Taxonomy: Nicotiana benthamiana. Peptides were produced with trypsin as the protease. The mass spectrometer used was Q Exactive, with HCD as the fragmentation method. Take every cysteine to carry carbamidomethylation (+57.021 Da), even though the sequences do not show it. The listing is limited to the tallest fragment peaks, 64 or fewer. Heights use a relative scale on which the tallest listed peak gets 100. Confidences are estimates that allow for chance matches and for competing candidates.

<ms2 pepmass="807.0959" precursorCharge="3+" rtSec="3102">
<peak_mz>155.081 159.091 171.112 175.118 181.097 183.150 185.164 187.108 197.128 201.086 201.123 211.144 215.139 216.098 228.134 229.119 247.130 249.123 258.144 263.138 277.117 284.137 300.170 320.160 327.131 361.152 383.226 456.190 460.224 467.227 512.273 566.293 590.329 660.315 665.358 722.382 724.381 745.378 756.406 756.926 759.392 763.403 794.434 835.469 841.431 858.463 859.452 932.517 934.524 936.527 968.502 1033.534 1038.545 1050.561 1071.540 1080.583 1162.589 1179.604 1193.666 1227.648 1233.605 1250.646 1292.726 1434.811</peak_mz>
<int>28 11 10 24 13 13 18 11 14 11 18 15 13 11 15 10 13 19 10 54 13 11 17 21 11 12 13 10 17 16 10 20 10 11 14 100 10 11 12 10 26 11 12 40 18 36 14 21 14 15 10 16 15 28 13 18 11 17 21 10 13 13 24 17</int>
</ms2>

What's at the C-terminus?
Residue: arginine (R).

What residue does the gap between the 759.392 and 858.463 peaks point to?
The spacing of 99.071 matches valine (V), whose residue mass is 99.068.

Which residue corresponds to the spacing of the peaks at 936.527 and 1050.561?
Observed difference: 114.034. Matching residue: asparagine (N). Residue mass: 114.043.

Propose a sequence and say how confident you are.
- LWVM[Oxidation]NVVPTIAENTLGVVYER (confident)

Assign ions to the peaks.
722.382 → y6
263.138 → int. VY
835.469 → y7
858.463 → b7
1050.561 → y9
759.392 → b6
175.118 → y1
566.293 → y4
841.431 → b7-NH3
300.170 → b2
1179.604 → y10
460.224 → int. VM[Oxidation]NV
467.227 → y3
1033.534 → y9-NH3
1038.545 → b9-H2O
936.527 → y8
197.128 → int. VP
665.358 → y5
1233.605 → y11-NH3
215.139 → int. TI
1250.646 → y11
361.152 → int. VM[Oxidation]N
1162.589 → y10-NH3
159.091 → Imm-W
660.315 → b5
216.098 → int. NT
201.086 → int. AE
171.112 → int. LG
724.381 → y13-NH3++
512.273 → int. PTIAE

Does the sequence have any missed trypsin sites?
The peptide contains none.

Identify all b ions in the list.
b2, b5, b6 and b7.